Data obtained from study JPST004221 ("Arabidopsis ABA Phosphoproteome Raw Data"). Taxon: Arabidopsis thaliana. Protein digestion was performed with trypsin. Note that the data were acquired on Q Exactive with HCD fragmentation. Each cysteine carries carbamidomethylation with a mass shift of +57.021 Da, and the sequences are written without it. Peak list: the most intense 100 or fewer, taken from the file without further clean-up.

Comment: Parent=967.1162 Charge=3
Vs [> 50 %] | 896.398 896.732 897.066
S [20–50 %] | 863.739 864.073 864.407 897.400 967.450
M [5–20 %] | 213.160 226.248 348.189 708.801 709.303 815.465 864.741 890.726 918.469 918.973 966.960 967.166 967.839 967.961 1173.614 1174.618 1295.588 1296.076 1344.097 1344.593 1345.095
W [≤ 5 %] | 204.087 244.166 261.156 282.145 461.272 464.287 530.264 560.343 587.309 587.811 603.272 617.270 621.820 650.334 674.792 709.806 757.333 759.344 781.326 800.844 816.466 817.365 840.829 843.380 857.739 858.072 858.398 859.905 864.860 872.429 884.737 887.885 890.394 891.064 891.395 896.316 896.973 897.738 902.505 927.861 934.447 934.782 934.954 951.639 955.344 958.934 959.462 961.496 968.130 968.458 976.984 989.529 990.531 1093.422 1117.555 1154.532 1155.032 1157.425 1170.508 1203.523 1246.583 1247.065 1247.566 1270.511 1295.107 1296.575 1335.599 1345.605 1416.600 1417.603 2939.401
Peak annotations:
y2 +NK 261.16
y3 +S 348.19
y4 +L 461.27
y5 +V 560.34
y8 +PAS 815.47
y9 +S 902.51
y10 +S 989.53
y12 +PS 1173.61
y12(2+) 587.31
y18(2+) 864.86
y24(2+) 1203.52
y27(2+) +PPS 1344.10
y27(3+) 896.40
b2 +VL 213.16
b24(2+) 1170.51
y11-17(2+) 530.26
y13-98(2+) 621.82
y14-98(2+) 650.33
y24-98(2+) 1154.53
y26-98(2+) 1246.58
y27-98(2+) 1295.11
precursor-98(3+) 934.45
int(PPS) 282.15
y12(2+) M+1 587.81
y8 M+1 816.47
y27(3+) M+1 896.73
y27(3+) M+2 897.07
y27(3+) M+3 897.40
precursor-98(3+) M+1 934.78
y10 M+1 990.53
y24-98(2+) M+1 1155.03
y12 M+1 1174.62
y27(2+) M+1 1344.59
y27(2+) M+2 1345.10
y27(2+) M+3 1345.61
Peptide: VLPPSPENHISGGCGGS(+79.97)PSSSPASVLSNK (almost certain)
Modified residues: phosphorylation on S17
Formula: C118H192N35O46PS
Theoretical neutral mass: 2898.3219 Da
Share of listed intensity explained: 54%